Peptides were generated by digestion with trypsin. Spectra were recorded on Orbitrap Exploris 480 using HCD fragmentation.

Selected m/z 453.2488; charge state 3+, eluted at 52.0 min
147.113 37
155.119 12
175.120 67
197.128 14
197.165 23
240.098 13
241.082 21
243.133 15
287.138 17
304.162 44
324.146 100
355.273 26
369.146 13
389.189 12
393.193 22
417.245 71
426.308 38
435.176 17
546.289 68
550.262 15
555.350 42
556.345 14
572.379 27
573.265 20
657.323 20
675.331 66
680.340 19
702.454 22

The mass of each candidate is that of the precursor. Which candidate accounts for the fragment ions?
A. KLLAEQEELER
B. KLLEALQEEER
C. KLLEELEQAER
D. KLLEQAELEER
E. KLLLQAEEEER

Candidate A: KLLAEQEELER. b and y ions matched: 8 for A, 4 for B, 3 for C, 5 for D and 3 for E.

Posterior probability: 0.99
Labelled peaks: 175.120 y1 | 243.133 int. EL | 287.138 y2-NH3 | 304.162 y2 | 355.273 b3 | 393.193 y6-H2O²⁺ | 417.245 y3 | 426.308 b4 | 546.289 y4 | 550.262 y9-NH3²⁺ | 555.350 b5 | 657.323 y5-H2O | 675.331 y5